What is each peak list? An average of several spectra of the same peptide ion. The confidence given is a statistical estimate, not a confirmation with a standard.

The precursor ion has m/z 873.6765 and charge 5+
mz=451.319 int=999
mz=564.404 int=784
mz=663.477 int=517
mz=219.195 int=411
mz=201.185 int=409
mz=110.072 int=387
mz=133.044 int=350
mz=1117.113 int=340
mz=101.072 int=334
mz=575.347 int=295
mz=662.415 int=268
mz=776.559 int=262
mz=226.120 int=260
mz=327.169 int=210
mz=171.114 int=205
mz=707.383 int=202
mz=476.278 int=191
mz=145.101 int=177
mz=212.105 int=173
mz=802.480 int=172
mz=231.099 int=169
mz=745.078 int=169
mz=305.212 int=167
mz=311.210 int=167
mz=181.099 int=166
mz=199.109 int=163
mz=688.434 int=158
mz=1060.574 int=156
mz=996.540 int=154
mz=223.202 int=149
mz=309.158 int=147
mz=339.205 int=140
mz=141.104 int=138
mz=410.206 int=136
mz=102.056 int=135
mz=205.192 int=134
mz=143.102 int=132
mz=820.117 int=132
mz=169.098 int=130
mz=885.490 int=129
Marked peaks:
451.319,y1
564.404,y2
663.477,y3
776.559,y4
476.278,b2
575.347,b3
688.434,b4
802.480,b5
996.540,b16^2
1060.574,b17^2
707.383,b17^3
1117.113,b18^2
745.078,b18^3
820.117,b21^3
141.104,int PA-CO
169.098,int PA
171.114,int LG
181.099,int PT-H2O
199.109,int PT
226.120,int PAG
231.099,int TE
309.158,int PTQ-H2O
327.169,int PTQ
339.205,int QLP
101.072,imm Q
102.056,imm E
110.072,imm H
133.044,imm C(cam)
305.212,whole tag
Best match: [+304.2054]-GNVINLSLGFSHPVDHQLPAGITAEC[+57.0215]PTQTEIVLK[+304.2054]
Probability correct: 90%
Competing matches: -
Modified residues: an iTRAQ 8-plex tag on the N-terminus, carbamidomethylation on C26 and an iTRAQ 8-plex tag on K35
Monoisotopic mass: 4363.3460 Da
Bonds covered: 12 of 34
From protein: Large ribosomal subunit protein uL6 (rplF, P0AG55)
Position in protein: 100-134
Taxon: Escherichia coli
Residues the ladder does not order: G1-N2, L6-H16, P19-G21, I22-E31

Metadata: organism=Escherichia coli. Precursor fragmentation: HCD.